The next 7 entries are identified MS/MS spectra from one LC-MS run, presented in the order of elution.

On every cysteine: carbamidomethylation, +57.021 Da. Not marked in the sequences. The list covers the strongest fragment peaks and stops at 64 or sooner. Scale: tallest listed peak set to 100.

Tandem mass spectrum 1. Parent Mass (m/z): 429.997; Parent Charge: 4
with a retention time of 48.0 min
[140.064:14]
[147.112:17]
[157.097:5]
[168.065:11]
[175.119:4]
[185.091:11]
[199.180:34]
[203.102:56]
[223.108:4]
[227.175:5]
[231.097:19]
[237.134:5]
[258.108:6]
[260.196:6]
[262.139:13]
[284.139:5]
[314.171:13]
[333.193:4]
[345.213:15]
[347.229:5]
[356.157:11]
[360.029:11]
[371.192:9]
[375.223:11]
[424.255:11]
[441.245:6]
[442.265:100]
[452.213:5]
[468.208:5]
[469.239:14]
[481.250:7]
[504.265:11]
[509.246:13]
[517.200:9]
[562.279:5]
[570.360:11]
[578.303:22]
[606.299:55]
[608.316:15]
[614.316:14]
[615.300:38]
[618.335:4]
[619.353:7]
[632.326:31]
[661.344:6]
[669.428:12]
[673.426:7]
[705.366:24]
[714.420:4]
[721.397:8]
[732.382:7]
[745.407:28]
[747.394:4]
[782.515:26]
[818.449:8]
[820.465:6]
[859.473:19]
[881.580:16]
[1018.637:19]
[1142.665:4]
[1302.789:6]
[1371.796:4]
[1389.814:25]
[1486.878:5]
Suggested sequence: TEPSGNIHVIVKPPTK
How sure: almost certain
Annotation: y1 147.11; y3 345.21; y4 442.27; y5 570.36; y6 669.43; y7 782.52; y8 881.58; y9 1018.64; y12 1302.79; y13 1389.81; y14 1486.88; b2 231.10; y4-H2O 424.26; a2 203.10; internal-PSGN 356.16; internal-PSGNI 469.24; internal-PSGNIH 606.30

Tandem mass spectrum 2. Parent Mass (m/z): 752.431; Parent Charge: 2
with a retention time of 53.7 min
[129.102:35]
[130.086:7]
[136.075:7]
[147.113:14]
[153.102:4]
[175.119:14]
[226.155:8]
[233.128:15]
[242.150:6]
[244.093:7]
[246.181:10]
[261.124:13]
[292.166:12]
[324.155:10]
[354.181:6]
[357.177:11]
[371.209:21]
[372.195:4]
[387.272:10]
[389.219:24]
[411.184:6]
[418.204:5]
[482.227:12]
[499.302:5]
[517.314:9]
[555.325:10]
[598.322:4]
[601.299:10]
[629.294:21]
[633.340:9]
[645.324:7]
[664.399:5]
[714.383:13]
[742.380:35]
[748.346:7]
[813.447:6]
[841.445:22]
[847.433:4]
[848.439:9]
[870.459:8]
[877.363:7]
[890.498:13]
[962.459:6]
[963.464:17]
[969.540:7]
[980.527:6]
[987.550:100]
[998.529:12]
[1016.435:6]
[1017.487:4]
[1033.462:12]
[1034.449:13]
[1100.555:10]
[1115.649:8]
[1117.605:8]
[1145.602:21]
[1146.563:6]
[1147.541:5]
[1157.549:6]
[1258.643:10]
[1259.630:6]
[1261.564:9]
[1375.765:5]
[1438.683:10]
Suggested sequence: KPYKPPESAFLVK
How sure: almost certain
Annotation: y1 147.11; y2 246.18; y6 664.40; y8 890.50; y9 987.55; y10 1115.65; y12 1375.77; b2 226.16; b3 389.22; b4 517.31; b9 998.53; b10 1145.60; y1-H2O 129.10; y1-NH3 130.09; y9-H2O 969.54; b3-H2O 371.21; b3-NH3 372.20; b4-H2O 499.30; b9-H2O 980.53; a10 1117.61; internal-PPE 324.16; internal-PPESA 482.23; internal-PPESAF 629.29; internal-PESAFL 645.32; immonium Y 136.08

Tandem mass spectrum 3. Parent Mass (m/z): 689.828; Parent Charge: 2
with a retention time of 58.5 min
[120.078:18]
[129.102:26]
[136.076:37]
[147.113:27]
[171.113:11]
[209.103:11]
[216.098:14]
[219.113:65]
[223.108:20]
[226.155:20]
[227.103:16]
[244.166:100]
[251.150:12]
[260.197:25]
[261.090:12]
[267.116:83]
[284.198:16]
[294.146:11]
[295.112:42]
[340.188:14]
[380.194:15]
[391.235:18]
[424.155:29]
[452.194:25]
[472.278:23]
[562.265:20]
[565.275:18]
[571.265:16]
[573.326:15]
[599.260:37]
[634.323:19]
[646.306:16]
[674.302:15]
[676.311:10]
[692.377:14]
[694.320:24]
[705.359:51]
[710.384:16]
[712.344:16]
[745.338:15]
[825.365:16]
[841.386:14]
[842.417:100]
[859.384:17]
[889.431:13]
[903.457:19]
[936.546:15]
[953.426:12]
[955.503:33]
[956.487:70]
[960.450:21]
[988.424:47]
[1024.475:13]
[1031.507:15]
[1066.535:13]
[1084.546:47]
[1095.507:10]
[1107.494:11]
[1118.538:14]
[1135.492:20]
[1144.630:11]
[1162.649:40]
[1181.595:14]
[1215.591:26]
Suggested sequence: YMELHANEFPK
How sure: almost certain
Annotation: y1 147.11; y2 244.17; y3 391.24; y5 634.32; y6 705.36; y7 842.42; y8 955.50; y9 1084.55; y10 1215.59; b2 295.11; b3 424.16; b5 674.30; b6 745.34; b7 859.38; b8 988.42; b9 1135.49; y1-H2O 129.10; y2-H2O 226.16; y9-H2O 1066.54; a2 267.12; a5 646.31; a9 1107.49; internal-HA 209.10; internal-LH 251.15; internal-ME 261.09; internal-ELH 380.19; internal-HANE 452.19; immonium Y 136.08
Apparently also in the isolation window: TNPELLHTPDLK, charge 2, m/z 689.37; its peaks: b2 216.10; y2 260.20; y4 472.28; y5 573.33; y6 710.38; y10 1162.65

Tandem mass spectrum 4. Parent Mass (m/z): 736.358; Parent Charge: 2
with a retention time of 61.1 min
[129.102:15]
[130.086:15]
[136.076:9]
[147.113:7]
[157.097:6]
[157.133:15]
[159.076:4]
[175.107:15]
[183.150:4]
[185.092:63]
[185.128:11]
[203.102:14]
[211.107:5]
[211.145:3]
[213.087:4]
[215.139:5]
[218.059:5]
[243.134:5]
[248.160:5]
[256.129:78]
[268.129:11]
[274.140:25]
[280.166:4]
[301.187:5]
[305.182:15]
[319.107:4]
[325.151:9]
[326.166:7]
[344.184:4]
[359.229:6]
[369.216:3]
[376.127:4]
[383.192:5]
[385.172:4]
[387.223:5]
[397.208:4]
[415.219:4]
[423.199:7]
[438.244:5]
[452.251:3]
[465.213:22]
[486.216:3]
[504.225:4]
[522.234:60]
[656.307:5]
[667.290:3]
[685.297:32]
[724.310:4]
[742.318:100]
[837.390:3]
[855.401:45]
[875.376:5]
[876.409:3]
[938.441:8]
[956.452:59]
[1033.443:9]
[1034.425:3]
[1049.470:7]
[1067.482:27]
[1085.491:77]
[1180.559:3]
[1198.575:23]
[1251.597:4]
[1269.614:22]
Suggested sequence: TTAIETLGYGCGTK
How sure: almost certain
Annotation: y1 147.11; y2 248.16; y3 305.18; y4 465.21; y5 522.23; y6 685.30; y7 742.32; y8 855.40; y9 956.45; y10 1085.49; y11 1198.58; y12 1269.61; b2 203.10; b3 274.14; b4 387.22; y1-H2O 129.10; y1-NH3 130.09; y5-H2O 504.23; y6-H2O 667.29; y7-H2O 724.31; y8-H2O 837.39; y9-H2O 938.44; y10-H2O 1067.48; y11-H2O 1180.56; y12-H2O 1251.60; b2-H2O 185.09; b3-H2O 256.13; b4-H2O 369.22; a2 175.11; a4 359.23; internal-AI-CO 157.13; internal-GT 159.08; internal-AI 185.13; internal-TL 215.14; internal-GC 218.06; internal-IE 243.13; internal-CGT 319.11; internal-IET 344.18; internal-GCGT 376.13; internal-TAIE 415.22; immonium Y 136.08

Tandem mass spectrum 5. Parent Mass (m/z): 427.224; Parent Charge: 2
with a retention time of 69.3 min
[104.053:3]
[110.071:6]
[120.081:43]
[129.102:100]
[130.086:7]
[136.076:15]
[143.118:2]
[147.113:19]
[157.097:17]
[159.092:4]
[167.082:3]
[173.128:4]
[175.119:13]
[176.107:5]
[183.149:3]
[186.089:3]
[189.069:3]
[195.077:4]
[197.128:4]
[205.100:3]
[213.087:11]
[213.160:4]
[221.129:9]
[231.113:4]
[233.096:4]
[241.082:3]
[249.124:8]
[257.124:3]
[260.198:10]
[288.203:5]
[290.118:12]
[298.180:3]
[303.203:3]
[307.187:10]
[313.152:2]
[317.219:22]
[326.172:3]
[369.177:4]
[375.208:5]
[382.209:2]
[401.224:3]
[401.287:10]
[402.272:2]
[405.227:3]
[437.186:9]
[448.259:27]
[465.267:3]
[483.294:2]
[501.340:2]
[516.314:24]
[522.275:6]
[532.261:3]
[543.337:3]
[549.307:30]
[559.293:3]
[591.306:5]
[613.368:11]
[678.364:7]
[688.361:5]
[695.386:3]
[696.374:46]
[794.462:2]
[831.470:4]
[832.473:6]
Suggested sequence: [Gln->pyro-Glu]-QEPDLIR
How sure: highly likely
Annotation: y1 175.12; y2 288.20; y3 401.29; y4 516.31; y5 613.37; y5++ 307.19; b2 241.08; y5-H2O++ 298.18; a2 213.09

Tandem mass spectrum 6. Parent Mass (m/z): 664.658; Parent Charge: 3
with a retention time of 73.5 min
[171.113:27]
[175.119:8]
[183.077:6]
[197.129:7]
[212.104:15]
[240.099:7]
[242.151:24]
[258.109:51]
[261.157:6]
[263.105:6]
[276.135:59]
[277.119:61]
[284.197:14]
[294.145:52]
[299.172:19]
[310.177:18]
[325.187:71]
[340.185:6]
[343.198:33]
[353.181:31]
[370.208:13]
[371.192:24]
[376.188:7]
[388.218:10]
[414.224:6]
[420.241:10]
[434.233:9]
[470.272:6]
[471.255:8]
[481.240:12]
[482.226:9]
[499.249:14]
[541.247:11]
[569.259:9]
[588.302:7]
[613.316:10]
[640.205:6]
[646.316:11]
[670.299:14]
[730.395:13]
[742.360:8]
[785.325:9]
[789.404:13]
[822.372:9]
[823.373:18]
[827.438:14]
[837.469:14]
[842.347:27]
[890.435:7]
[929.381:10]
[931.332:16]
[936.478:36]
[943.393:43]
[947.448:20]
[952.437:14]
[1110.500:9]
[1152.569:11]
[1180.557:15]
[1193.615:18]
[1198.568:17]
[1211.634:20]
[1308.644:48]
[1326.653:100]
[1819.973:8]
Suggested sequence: YGKPLETFITGDTSGDYK
How sure: highly likely
Annotation: y2 310.18; y4 482.23; y5 569.26; y6 670.30; y7 785.33; y8 842.35; y9 943.39; b7 789.40; b8 936.48

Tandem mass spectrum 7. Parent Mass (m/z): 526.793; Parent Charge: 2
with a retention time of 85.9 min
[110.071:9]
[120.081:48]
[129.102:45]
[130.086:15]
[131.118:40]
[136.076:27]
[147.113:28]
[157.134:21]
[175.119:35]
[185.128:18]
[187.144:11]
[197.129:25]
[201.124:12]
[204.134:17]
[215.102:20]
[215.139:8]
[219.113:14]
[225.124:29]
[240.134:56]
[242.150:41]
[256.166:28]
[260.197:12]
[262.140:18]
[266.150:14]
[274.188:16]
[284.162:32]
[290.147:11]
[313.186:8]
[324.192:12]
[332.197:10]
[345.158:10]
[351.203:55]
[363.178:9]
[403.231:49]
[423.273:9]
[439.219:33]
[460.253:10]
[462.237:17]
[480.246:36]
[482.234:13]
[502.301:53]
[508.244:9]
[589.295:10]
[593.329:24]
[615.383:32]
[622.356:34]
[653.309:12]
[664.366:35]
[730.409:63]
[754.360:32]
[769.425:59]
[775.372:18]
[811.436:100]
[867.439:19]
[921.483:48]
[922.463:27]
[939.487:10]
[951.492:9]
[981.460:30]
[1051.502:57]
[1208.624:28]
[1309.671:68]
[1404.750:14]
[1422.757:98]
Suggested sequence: LQFAIEFGK
How sure: almost certain
Annotation: y1 147.11; y2 204.13; y3 351.20; y4 480.25; y5 593.33; y6 664.37; y7 811.44; y8 939.49; b2 242.15; b4 460.25; y1-H2O 129.10; y1-NH3 130.09; y4-H2O 462.24; y8-H2O 921.48; y8-NH3 922.46; b2-NH3 225.12; internal-FAI 332.20; immonium F 120.08

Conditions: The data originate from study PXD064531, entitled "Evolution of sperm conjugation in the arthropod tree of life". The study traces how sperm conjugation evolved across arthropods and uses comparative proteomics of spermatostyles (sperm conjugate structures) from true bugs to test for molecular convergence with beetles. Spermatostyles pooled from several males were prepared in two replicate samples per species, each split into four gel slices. Experimental condition: organism: Cuerna striata; material: spermatostyles (pooled from several males); extract: SDS-PAGE gel slice, in-gel tryptic digest; fraction: gel slice 3. The proteins had been digested by trypsin. MS instrument: Orbitrap Fusion Lumos.